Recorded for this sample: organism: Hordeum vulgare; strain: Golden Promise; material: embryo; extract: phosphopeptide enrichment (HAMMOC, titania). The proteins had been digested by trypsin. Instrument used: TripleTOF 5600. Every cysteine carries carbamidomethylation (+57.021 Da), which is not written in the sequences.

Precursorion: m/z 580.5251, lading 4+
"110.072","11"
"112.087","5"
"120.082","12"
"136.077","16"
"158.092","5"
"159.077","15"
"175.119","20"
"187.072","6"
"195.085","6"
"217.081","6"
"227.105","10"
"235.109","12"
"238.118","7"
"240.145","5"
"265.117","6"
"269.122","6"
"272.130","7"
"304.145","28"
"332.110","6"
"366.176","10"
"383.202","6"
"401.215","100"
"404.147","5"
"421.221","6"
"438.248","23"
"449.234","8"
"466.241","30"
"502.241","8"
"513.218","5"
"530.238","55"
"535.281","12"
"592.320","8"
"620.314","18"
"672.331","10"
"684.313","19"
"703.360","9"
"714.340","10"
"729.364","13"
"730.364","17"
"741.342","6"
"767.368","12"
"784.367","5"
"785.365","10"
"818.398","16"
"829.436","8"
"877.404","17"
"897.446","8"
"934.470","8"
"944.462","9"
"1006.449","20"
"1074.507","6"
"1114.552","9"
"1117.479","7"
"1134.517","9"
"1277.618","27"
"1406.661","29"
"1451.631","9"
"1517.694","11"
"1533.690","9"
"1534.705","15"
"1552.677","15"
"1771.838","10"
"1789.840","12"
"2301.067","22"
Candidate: RM[Oxidation]PEPGTEQYAELERDPER
Confidence in the match: strong
Other candidates: none
Modified residues: oxidation on M2
Formula: C96H151N29O36S
Theoretical neutral mass: 2318.0597 Da
Share of listed intensity explained: 55%
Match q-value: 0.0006
Precursor neutral mass: 2318.071 Da
Explained peaks: [(112.087, "Imm-R-NH3"), (136.077, "Imm-Y"), (158.092, "y1-NH3"), (159.077, "internal-GT"), (175.119, "y1"), (227.105, "internal-PE"), (235.109, "internal-YA"), (240.145, "b2-CH4SO"), (304.145, "b2"), (383.202, "y3-H2O"), (401.215, "y3"), (466.241, "b4-CH4SO"), (502.241, "a4"), (513.218, "b4-NH3"), (530.238, "b4"), (620.314, "b6-CH4SO"), (684.313, "b6"), (784.367, "y6-NH3"), (785.365, "b7"), (818.398, "y13++"), (897.446, "y7-NH3"), (1114.552, "y9"), (1277.618, "y10"), (1517.694, "y12-NH3"), (1534.705, "y12"), (1771.838, "y15-H2O"), (1789.840, "y15")]